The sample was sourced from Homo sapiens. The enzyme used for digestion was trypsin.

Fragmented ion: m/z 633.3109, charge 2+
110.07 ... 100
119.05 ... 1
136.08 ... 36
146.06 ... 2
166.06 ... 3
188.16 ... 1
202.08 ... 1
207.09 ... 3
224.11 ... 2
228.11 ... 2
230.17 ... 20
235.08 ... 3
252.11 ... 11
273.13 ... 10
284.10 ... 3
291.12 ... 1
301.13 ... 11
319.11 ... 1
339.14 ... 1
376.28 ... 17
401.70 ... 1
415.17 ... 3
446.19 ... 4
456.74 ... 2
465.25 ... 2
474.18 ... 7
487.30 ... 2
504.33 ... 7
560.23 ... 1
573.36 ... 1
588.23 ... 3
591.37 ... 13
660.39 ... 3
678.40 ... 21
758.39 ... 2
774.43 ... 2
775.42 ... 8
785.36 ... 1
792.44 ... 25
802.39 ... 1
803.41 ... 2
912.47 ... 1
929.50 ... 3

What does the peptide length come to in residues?
8 amino acid residues.

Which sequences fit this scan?
[Acetyl]-MYHNSSQK[TMT6plex], confident, 99%

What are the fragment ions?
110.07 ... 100 imm. H
119.05 ... 1 unassigned
136.08 ... 36 imm. Y
146.06 ... 2 a1
166.06 ... 3 unassigned
188.16 ... 1 unassigned
202.08 ... 1 int(NS)
207.09 ... 3 unassigned
224.11 ... 2 int(HN-CO)
228.11 ... 2 unassigned
230.17 ... 20 whole tag
235.08 ... 3 unassigned
252.11 ... 11 int(HN)
273.13 ... 10 int(YH-CO)
284.10 ... 3 unassigned
291.12 ... 1 unassigned
301.13 ... 11 int(YH)
319.11 ... 1 b2-H2O
339.14 ... 1 int(HNS)
376.28 ... 17 y1
401.70 ... 1 unassigned
415.17 ... 3 int(YHN)
446.19 ... 4 a3
456.74 ... 2 y6-NH3(2+)
465.25 ... 2 y6(2+)
474.18 ... 7 b3
487.30 ... 2 y2-NH3
504.33 ... 7 y2
560.23 ... 1 a4
573.36 ... 1 y3-H2O
588.23 ... 3 b4
591.37 ... 13 y3
660.39 ... 3 y4-H2O
678.40 ... 21 y4
758.39 ... 2 unassigned
774.43 ... 2 y5-H2O
775.42 ... 8 y5-NH3
785.36 ... 1 unassigned
792.44 ... 25 y5
802.39 ... 1 unassigned
803.41 ... 2 unassigned
912.47 ... 1 y6-NH3
929.50 ... 3 y6

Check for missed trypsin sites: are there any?
Missed sites: 0.

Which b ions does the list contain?
b3 and b4.

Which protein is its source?
Cyclin-H (CCNH, P51946), residues 1 to 8.

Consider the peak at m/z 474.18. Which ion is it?
At m/z 474.18: b3, corresponding to the first 3 residues (MYH), charge 1+.